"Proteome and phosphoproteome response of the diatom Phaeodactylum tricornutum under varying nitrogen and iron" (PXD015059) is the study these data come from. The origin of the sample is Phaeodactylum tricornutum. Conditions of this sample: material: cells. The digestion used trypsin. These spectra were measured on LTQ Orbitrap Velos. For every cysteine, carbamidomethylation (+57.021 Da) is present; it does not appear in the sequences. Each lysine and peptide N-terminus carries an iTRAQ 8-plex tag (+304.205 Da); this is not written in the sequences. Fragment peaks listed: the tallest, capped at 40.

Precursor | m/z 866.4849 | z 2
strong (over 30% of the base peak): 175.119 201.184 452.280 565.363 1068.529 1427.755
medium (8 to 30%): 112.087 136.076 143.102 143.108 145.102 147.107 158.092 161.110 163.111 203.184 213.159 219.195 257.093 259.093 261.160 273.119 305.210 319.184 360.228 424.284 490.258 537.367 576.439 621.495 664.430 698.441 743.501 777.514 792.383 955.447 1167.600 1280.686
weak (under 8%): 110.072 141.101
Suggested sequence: FLVLYSSQSLDR, confident
Modified residues: only the fixed ones
Precursor error: +2.5 ppm
Bond coverage: 7 of 11
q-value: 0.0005
Source protein: Saccharopine dehydrogenase NADP binding domain-containing protein (PHATRDRAFT_41409, B7GE54)
Residues: 869-880
Organism: Phaeodactylum tricornutum
Measured neutral mass: 1730.955 Da
Order taken from the database: S6-Q8, S9-D11
Explained peaks: R-NH3 immonium at 112.087, Y immonium at 136.076, y(1)-NH3 at 158.092, y(1) at 175.119, internal LV at 213.159, y(2)-NH3 at 273.119, intact tag at 305.210, a(1) at 424.284, b(1) at 452.280, y(4) at 490.258, a(2) at 537.367, b(2) at 565.363, b(3) at 664.430, b(4) at 777.514, y(7) at 792.383, y(8) at 955.447, y(9) at 1068.529, y(10) at 1167.600, y(11) at 1280.686